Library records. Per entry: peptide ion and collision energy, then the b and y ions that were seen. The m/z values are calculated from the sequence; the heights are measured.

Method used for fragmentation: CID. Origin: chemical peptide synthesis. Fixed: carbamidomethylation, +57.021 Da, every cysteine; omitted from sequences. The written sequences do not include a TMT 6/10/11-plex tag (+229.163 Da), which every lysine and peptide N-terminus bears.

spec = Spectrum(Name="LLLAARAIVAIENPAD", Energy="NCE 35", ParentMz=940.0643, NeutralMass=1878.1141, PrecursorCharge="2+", MZ=[1577.994,1536.874,1463.951,1423.790,1334.909,1310.706,1239.669,1221.824,1168.632,1150.787,1051.719,1012.531,873.546,867.598,838.027,828.410,789.501,768.941,732.479,729.341,712.399,711.497,667.958,658.304,640.460,611.416,575.897,569.422,545.220,526.363,456.338,416.178,343.254,302.135], I=[49,9,38,9,71,13,9,34,6,58,27,1,74,7,21,14,100,1,61,20,5,6,34,9,8,26,5,9,9,2,9,10,7,23], label=["b13","y15","b12","y14","b11","y13","y12","b10","y11","b9","b8","y10","b15^2","b6","b14^2","y8","b13^2","y15^2","b12^2","y7","y14^2","b5","b11^2","y6","b4","b10^2","b9^2","b3","y5","b8^2","b2","y4","b1","y3"])

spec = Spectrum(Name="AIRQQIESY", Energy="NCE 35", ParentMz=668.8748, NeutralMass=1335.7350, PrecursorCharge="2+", MZ=[1155.668,1068.636,1036.542,939.594,923.458,826.510,698.451,639.298,578.338,570.393,534.822,470.301,462.233,414.291,413.758,349.729,301.207,269.113], I=[1,9,7,8,8,6,2,2,34,8,100,13,3,10,11,5,5,6], label=["b8","b7","y8","b6","y7","b5","b4","y5","b8^2","b3","b7^2","b6^2","y7^2","b2","b5^2","b4^2","b1","y2"])

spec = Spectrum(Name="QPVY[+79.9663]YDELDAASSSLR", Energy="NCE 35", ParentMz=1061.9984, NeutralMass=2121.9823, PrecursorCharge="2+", MZ=[1948.878,1835.794,1765.768,1748.762,1668.715,1661.730,1574.698,1569.647,1503.661,1432.624,1326.617,1317.597,1204.512,1163.554,1075.470,1048.527,960.443,919.484,883.388,834.861,806.400,797.380,785.327,691.373,620.336,582.281,554.350,549.299,524.767,462.267,460.246,455.282,375.235,358.229], I=[8,15,89,24,8,4,9,11,10,74,12,12,22,14,44,51,18,29,17,8,22,15,3,100,10,1,13,13,6,6,1,1,4,48], label=["b15","b14","y15","b13","y14","b12","b11","y13","b10","b9","y12","b8","b7","y11","b6","y10","b5","y9","y15^2","y14^2","y8","b4","y13^2","y7","y6","y11^2","b3","y5","y10^2","y4","y9^2","b2","y3","b1"])

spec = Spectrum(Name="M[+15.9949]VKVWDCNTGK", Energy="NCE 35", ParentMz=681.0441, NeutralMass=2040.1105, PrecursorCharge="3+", MZ=[923.445,833.532,808.418,783.429,617.357,559.843,466.804,433.297], I=[8,17,58,8,100,8,8,8], label=["y6","b3","y5","y9^2","b6^2","b5^2","b4^2","y2"])

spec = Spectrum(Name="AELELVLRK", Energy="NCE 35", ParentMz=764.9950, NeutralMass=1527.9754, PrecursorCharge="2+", MZ=[1228.783,1153.714,1099.740,997.613,986.656,884.529,857.613,785.461,744.529,672.377,645.461,614.895,577.361,550.374,543.334,532.377,493.832,430.250,429.310,376.276,301.207], I=[30,41,54,32,39,59,76,56,26,100,26,6,13,34,37,13,2,79,28,74,24], label=["y8","b8","y7","b7","y6","b6","y5","b5","y4","b4","y3","y8^2","b8^2","y7^2","b3","y2","y6^2","b2","y5^2","y1","b1"])

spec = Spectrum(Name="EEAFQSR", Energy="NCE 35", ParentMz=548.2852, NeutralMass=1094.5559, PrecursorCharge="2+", MZ=[921.452,834.419,737.358,706.361,608.315,559.292,537.278,488.255,390.210,359.213,269.143,262.151,175.119], I=[43,83,57,100,79,84,20,77,6,40,1,7,21], label=["b6","b5","y6","b4","y5","b3","y4","b2","y3","b1","y4^2","y2","y1"])

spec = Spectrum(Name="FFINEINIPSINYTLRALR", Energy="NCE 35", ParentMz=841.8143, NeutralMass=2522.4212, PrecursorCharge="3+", MZ=[1530.875,1303.748,1220.688,1206.695,1175.162,1119.663,1118.620,1107.604,1083.101,1074.102,1006.579,1000.568,993.561,944.026,892.536,887.005,880.477,822.483,765.941,751.434,729.473,708.920,652.378,637.391,628.425,560.335,524.307,515.341,503.793,446.772,377.239,365.240,359.240], I=[1,29,42,3,100,13,29,60,17,92,8,14,27,52,3,12,88,100,19,31,3,25,57,36,1,4,36,3,3,4,22,1,4], label=["y13","y11","b8","y10","b18^2","y9","b17^2","b7","b16^2","y18^2","y8","y17^2","b6","y16^2","y7","y15^2","b5","y14^2","y13^2","b4","y6","y12^2","y11^2","b3","y5","y9^2","b2","y4","y8^2","y7^2","b1","y6^2","y3"])

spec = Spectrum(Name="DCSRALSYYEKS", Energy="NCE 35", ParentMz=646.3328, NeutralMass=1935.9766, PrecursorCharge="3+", MZ=[1474.683,1345.731,1189.630,1182.578,1118.593,1005.509,932.482,918.477,916.474,819.398,796.901,755.414,748.361,737.845,716.885,673.369,595.319,592.350,591.792,559.800,510.261,505.228,503.258,466.745,463.308,459.742,410.203,378.210,374.684,345.197], I=[2,2,12,4,8,21,6,23,4,4,100,46,6,46,12,17,4,81,31,4,10,6,2,10,48,4,6,4,21,27], label=["b10","y9","y8","b8","y7","y6","b6","y5","b11^2","b5","y11^2","y4","b4","b10^2","y10^2","y9^2","y8^2","y3","b8^2","y7^2","b7^2","b2","y6^2","b6^2","y2","y5^2","b5^2","y4^2","b4^2","b1"])

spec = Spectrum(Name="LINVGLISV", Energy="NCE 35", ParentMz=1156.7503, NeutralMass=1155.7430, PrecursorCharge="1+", MZ=[1039.671,952.639,839.555,814.503,726.471,669.450,570.381,456.338,343.254], I=[50,100,72,4,26,26,19,12,4], label=["b8","b7","b6","y8","b5","b4","b3","b2","b1"])

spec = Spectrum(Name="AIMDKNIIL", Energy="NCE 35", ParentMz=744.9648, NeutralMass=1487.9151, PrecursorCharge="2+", MZ=[1188.722,1075.638,944.598,829.571,679.418,660.359,622.875,566.333,545.332,509.312,472.313,414.291,301.207], I=[4,7,4,21,100,26,54,32,3,4,2,5,5], label=["y8","y7","y6","y5","b8^2","b4","b7^2","b6^2","b3","b5^2","y4","b2","b1"])

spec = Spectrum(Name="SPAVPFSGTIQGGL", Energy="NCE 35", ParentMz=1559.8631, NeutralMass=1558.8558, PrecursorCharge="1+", MZ=[1428.768,1371.747,1314.725,1243.668,1186.667,1075.578,1073.583,976.510,972.535,915.514,879.457,828.482,732.389,681.413,645.357,584.361,485.292], I=[22,19,53,53,38,11,32,100,7,15,1,17,5,4,2,69,16], label=["b13","b12","b11","y13","b10","y11","b9","y10","b8","b7","y9","b6","y8","b5","y7","b4","b3"])

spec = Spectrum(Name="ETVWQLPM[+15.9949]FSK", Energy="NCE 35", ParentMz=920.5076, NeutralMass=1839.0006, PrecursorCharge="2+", MZ=[1281.686,1095.607,986.551,967.548,873.467,854.464,745.408,610.376,559.329,463.308,460.260,376.276,359.213], I=[17,11,100,17,61,61,28,6,33,6,17,6,11], label=["y8","y7","b6","y6","b5","y5","b4","y3","b3","y2","b2","y1","b1"])

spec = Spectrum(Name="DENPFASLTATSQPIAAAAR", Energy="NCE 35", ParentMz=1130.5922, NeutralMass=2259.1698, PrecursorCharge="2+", MZ=[1943.991,1915.987,1872.954,1801.917,1786.945,1672.902,1591.780,1575.849,1463.722,1428.781,1376.690,1357.743,1275.642,1270.711,1204.605,1157.627,1103.557,1056.580,990.473,985.543,958.497,903.441,893.976,884.495,836.954,832.404,797.463,788.428,714.894,685.335,669.404,588.283,579.317,528.793,474.240,459.267,388.230,345.197], I=[15,40,20,10,40,100,25,20,5,55,30,90,25,40,35,60,65,80,20,35,15,60,15,40,10,65,15,10,10,15,75,70,5,5,40,10,5,35], label=["b17","y19","b16","b15","y18","y17","b13","y16","b12","y15","b11","y14","b10","y13","b9","y12","b8","y11","b7","y10","y19^2","b6","y18^2","y9","y17^2","b5","y8","y16^2","y15^2","b4","y7","b3","y12^2","y11^2","b2","y5","y4","b1"])